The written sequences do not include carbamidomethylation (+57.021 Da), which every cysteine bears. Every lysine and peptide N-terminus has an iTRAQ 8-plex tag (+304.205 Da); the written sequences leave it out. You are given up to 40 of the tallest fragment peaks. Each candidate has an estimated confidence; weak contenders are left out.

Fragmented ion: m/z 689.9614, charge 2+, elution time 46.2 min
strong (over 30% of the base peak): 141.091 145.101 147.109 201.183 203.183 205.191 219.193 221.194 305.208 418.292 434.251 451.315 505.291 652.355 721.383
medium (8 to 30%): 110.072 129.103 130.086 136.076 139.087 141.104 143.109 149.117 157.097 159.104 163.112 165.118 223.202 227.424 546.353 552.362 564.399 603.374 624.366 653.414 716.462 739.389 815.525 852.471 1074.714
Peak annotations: y1 at 451.315, b1 at 418.292, b4 at 716.462, b3 at 603.374, y2 at 564.399, b5 at 815.525, b2 at 546.353
Suggested sequence: LQGLVLK
Assignment confidence: very high, 98%
Lower-ranked matches: none in contention
Modifications: only the fixed ones; Molecular formula: C50[13C]14H115N15[15N]2O15; Monoisotopic mass: 1377.9169 Da; Share of listed intensity explained: 16%; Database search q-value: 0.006; Residues whose order the peaks leave open: none
Looks chimeric with: EAFSLFDKDGDGTITTK, charge 4, m/z 690.13; its peaks: b2 at 505.291, y2 at 552.362, b3 at 652.355, y3 at 653.414, b4 at 739.389, b5 at 852.471

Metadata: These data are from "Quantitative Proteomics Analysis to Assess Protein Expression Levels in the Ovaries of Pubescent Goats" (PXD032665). Species sampled: Capra hircus. Conditions of this sample: strain: Anhui white goat; material: ovary; itraq mix: prepubertal and pubertal ovaries. The enzyme used for digestion was trypsin. Acquired on Q Exactive HF.